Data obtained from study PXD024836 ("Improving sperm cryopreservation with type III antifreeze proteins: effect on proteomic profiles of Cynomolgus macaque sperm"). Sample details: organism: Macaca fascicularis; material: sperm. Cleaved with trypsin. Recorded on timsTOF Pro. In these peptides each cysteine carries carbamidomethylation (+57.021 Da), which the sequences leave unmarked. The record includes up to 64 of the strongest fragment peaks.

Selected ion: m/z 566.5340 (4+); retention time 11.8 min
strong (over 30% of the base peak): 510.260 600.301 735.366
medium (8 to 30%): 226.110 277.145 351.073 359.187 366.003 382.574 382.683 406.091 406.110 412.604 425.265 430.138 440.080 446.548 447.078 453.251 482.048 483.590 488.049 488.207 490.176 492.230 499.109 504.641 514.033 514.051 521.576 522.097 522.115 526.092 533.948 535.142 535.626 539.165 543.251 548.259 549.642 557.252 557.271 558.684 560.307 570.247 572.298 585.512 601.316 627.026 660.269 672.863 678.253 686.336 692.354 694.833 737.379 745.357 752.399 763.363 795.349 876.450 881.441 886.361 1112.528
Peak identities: 510.260 = y4 | 600.301 = b6 | 735.366 = y6-NH3 | 745.357 = b7-H2O | 752.399 = y6 | 763.363 = b7 | 876.450 = b8 | 881.441 = y7
Interpretation: GRPTTSYIYITEENKPHEK (confidence 0.90)
Molecular formula: C100H155N27O33
Observed mass: 2262.107 Da